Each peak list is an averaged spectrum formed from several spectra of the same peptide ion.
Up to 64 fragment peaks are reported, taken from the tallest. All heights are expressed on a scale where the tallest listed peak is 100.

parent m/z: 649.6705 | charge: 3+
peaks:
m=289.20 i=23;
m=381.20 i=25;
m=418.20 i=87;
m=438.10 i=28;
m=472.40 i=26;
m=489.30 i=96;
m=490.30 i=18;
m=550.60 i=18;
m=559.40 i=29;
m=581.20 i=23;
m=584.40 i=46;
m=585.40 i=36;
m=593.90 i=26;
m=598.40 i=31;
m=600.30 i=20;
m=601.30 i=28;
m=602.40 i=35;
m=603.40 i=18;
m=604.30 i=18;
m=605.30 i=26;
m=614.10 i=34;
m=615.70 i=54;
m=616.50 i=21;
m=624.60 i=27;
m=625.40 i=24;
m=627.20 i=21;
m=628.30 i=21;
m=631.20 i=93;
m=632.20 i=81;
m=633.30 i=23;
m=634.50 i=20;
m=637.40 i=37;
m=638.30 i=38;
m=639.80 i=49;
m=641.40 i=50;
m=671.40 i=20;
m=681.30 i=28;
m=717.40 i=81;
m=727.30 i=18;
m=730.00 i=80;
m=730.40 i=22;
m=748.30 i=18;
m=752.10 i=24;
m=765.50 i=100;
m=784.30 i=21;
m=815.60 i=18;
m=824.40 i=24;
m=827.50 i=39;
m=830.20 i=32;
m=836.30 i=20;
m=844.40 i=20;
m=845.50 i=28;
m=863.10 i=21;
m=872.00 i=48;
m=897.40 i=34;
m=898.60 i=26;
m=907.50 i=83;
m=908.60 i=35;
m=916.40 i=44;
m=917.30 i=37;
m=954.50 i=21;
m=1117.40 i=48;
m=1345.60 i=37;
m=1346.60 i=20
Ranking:
#1 WLQGLDALGYLDLAENR: near certain, 99%
Formula: C88H135N23O27
Calculated monoisotopic mass: 1945.9898 Da
Order taken from the database: W1-L2, Q3-L5, D6-A7, N16-R17
Marked peaks:
289.20 → y2
418.20 → y3
489.30 → y4
602.40 → y5
717.40 → y6
824.40 → y15^2
598.40 → b5
784.30 → b7
897.40 → b8
954.50 → b9
1117.40 → b10
559.40 → b10^2
615.70 → b11^2
1345.60 → b12
730.00 → b13^2
765.50 → b14^2
815.60 → y15-H2O^2
830.20 → b15^2 or y7
490.30 → y4 13C
603.40 → y5 13C
1346.60 → b12 13C

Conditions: Sample source (organism): Rattus norvegicus. The method of fragmentation was CID. Fragments were measured at unit resolution, so match them within 0.5 m/z.